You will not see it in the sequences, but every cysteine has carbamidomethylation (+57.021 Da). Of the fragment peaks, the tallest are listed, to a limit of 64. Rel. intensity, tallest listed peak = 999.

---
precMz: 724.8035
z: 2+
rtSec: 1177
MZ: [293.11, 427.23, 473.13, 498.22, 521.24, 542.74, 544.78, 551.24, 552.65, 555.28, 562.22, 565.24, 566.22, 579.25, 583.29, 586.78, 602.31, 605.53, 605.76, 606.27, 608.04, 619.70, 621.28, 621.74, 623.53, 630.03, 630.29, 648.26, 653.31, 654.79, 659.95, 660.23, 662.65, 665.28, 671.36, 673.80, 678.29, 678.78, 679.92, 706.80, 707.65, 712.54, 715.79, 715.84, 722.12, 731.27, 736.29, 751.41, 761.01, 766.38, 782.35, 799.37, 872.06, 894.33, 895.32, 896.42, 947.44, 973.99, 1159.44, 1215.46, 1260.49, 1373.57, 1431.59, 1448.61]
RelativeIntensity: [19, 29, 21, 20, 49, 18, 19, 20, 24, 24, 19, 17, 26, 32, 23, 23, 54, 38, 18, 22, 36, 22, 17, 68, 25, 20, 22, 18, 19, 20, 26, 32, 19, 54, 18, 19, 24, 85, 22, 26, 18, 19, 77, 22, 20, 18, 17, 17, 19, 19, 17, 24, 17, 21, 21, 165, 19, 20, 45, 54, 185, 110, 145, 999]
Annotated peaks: b_2+ 293.11 | y_4+ 427.23 | y_10++ 521.24 | y_6+ 555.28 | b_11-H2O++ 621.74 | b_5+ 660.23 | b_12-H2O++ 678.29 | prec-H2O++ 715.79 | b_6+ 731.27 | b_7+ 894.33 | b_10+ 1159.44 | b_11+ 1260.49 | b_12+ 1373.57 | prec+ 1448.61
Top candidate: YEDHDAYGAHTLG
How sure: 0.99
Modified residues: none; Elemental formula: C63H85N17O23; Theoretical neutral mass: 1447.6004 Da; Precursor mass error: -5.5 ppm; Share of listed intensity explained: 53%; Bond coverage: 9 of 12; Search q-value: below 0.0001; Measured neutral mass: 1447.592 Da; Peptide ends: one end was not made by the enzyme; Order not shown by the fragments: Y1-E2, H4-D5, G8-A9

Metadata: The sample was prepared from Caulobacter vibrioides NA1000. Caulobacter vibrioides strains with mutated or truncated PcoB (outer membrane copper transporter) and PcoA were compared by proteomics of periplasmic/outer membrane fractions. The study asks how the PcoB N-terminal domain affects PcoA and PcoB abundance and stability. Sample details: strain: NA1000; medium: PYE. The sample was digested using trypsin. Spectra from timsTOF Pro.